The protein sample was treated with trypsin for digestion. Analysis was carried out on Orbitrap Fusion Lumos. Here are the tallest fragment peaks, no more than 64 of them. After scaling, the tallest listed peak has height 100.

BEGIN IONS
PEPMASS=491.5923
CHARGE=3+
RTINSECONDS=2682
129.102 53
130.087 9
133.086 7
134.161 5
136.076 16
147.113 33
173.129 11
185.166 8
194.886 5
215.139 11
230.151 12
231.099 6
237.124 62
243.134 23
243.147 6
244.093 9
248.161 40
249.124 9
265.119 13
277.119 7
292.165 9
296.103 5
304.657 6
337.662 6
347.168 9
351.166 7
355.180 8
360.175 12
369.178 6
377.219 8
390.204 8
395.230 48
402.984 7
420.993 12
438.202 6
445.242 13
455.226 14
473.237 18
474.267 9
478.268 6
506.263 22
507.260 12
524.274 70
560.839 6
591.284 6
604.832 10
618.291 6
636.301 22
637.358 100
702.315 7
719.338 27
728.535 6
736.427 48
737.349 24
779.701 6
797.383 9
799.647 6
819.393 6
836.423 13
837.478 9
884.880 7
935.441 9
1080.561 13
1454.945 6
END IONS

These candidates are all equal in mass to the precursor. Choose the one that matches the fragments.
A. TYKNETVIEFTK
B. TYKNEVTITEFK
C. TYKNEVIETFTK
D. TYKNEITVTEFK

Select A (TYKNETVIEFTK). Series b and y, matched ions: 15 for A, 10 for B, 9 for C and 8 for D.

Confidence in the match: firm
Fragment annotation: 147.113 y1; 248.161 y2; 395.230 y3; 524.274 y4; 637.358 y5; 736.427 y6; 837.478 y7; 1080.561 y9; 604.832 y10++; 265.119 b2; 507.260 b4; 636.301 b5; 737.349 b6; 369.178 b6++; 836.423 b7; 129.102 y1-H2O; 130.087 y1-NH3; 230.151 y2-H2O; 377.219 y3-H2O; 506.263 y4-H2O; 618.291 b5-H2O; 719.338 b6-H2O; 360.175 b6-H2O++; 819.393 b7-NH3; 237.124 a2; 215.139 internal IE-CO; 231.099 internal ET; 243.134 internal IE; 243.147 internal KN; 244.093 internal NE; 249.124 internal FT; 277.119 internal EF; 292.165 internal YK; 390.204 internal IEF; 473.237 internal KNET; 136.076 Imm-Y